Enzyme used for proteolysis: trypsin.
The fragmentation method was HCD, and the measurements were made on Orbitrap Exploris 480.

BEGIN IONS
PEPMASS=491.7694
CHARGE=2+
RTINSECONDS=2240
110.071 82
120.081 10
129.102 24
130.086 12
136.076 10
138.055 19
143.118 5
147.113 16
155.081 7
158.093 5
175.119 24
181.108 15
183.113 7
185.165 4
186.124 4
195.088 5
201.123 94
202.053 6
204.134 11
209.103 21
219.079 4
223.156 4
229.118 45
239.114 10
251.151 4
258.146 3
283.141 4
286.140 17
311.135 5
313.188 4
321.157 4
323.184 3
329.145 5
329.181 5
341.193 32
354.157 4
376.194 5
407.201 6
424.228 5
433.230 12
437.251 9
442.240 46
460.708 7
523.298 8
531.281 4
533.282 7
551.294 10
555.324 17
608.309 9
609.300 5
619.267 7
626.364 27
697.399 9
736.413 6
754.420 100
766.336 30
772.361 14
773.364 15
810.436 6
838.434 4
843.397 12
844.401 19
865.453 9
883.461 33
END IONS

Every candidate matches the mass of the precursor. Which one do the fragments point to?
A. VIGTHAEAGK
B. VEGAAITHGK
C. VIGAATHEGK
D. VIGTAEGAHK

B
Matched fragment ions of the b and y series: 4 for A, 11 for B, 5 for C and 3 for D.

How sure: 0.99
Fragment ions: {"immonium H": 110.071, "y1-H2O": 129.102, "y1-NH3": 130.086, "y1": 147.113, "y2-H2O": 186.124, "HG internal": 195.088, "a2": 201.123, "y2": 204.134, "b2": 229.118, "TH internal": 239.114, "a3": 258.146, "b3": 286.140, "GAAI internal": 313.188, "y3-H2O": 323.184, "EGAA internal": 329.145, "y3": 341.193, "y4-H2O": 424.228, "y9-H2O++": 433.230, "y4": 442.240, "y5": 555.324, "y6": 626.364, "y7": 697.399, "y8-H2O": 736.413, "y8": 754.420, "y9-H2O": 865.453, "y9": 883.461}